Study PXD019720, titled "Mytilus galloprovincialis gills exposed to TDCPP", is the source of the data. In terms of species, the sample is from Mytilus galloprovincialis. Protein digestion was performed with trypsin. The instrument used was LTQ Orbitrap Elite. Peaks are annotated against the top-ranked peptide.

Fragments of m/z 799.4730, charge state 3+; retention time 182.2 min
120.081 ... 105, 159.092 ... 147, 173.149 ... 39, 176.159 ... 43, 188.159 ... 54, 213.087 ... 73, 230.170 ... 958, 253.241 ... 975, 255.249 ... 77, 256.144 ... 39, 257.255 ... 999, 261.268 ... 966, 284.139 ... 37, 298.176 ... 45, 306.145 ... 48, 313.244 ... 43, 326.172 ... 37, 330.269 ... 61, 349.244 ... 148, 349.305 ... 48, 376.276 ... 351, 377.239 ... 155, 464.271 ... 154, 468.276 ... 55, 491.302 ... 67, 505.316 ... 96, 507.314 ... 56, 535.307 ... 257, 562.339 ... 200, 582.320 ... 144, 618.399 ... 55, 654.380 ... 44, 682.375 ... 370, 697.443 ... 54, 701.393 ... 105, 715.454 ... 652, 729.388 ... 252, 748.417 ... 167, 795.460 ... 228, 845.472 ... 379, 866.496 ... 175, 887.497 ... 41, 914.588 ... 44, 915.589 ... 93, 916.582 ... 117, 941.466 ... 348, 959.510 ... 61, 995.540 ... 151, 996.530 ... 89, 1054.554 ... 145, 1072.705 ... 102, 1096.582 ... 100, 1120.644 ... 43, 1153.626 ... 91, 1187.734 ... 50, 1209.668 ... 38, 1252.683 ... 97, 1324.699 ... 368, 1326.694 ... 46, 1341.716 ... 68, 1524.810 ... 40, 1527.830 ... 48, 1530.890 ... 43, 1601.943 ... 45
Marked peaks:
m/z 120.081: immonium F
m/z 230.170: whole tag
m/z 306.145: int. SAF
m/z 349.244: a1
m/z 376.276: y1
m/z 377.239: b1
m/z 464.271: b2
m/z 505.316: y2
m/z 507.314: a3
m/z 535.307: b3
m/z 618.399: y3
m/z 654.380: a4
m/z 682.375: b4
m/z 697.443: y4-18
m/z 715.454: y4
m/z 795.460: b5
m/z 866.496: b6
m/z 995.540: b7
m/z 1072.705: y5
m/z 1096.582: b8
m/z 1187.734: y6
m/z 1209.668: b9
m/z 1324.699: b10
m/z 1601.943: y10
Proposed peptide: [TMT6plex]-FSAFLAETLDK[TMT6plex]PIEK[TMT6plex]
Assignment confidence: near certain, 99%
Theoretical neutral mass: 2395.3971 Da
Precursor error: +0.0 ppm
Backbone bonds with an ion: 14 of 14
Neutral mass: 2395.397 Da
Likely also present: [TMT6plex]-THNFPDIVVWNPWADK[TMT6plex] (3+, m/z 799.76): b2 468.276, y2 491.302, y3 562.339, b3 582.320, b4 729.388, y4 748.417, y5 845.472, b6 941.466, y6 959.510, b7 1054.554, b9 1252.683